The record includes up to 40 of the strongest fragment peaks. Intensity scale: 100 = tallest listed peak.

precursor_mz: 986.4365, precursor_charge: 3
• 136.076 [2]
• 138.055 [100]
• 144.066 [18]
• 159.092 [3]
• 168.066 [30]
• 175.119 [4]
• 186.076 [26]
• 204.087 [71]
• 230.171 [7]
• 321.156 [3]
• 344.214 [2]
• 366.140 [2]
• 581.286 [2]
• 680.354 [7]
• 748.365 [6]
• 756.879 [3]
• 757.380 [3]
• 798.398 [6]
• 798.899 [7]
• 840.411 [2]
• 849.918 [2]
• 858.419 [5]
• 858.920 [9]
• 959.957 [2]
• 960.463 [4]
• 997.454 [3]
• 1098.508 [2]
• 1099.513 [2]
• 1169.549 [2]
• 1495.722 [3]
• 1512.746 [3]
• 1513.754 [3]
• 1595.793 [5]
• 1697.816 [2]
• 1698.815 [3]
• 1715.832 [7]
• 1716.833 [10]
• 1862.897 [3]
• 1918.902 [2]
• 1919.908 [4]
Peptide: [+229.1629]-N[+1444.5339]ATGMEVGWYR - highly likely
Modifications: a TMT 6/10/11-plex tag on the N-terminus and an N-glycan of composition HexNAc4Hex3Fuc1 on N1; Elemental formula: C120[13C]4H194N21[15N]O58S; Calculated monoisotopic mass: 2956.2733 Da; Precursor mass error: +4.9 ppm; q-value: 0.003; Source protein: Myelin-oligodendrocyte glycoprotein (Mog, Q61885); Location: 59-69
What each peak is: 138.055 is HexNAc fragment oxonium | 204.087 is HexNAc oxonium | 168.066 is HexNAc-2H2O oxonium | 186.076 is HexNAc-H2O oxonium | 144.066 is HexNAc fragment oxonium | 1716.833 is Y1+ M+1 | 858.920 is Y1++ M+1 | 1715.832 is Y1+ | 230.171 is intact tag | 680.354 is y5+ | 858.419 is Y1++ | 175.119 is y1+ | 1919.908 is Y2+ M+1 | 159.092 is imm(W) | 1513.754 is Y0+ M+1 | 757.380 is Y0++ M+1 | 1512.746 is Y0+ | 756.879 is Y0++ | 997.454 is y8+ | 321.156 is y2-NH3+ | 581.286 is y4+ | 1099.513 is y9+ M+1 | 1098.508 is y9+ | 1918.902 is Y2+ | 1169.549 is y10+ | 136.076 is imm(Y) | 344.214 is b1+ | 366.140 is HexHexNAc oxonium | 959.957 is Y2++

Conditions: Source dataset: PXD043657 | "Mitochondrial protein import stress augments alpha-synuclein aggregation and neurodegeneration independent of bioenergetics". Derived from Mus musculus. The digesting enzyme was trypsin. The mass spectrometer used for acquisition was Orbitrap Fusion Lumos.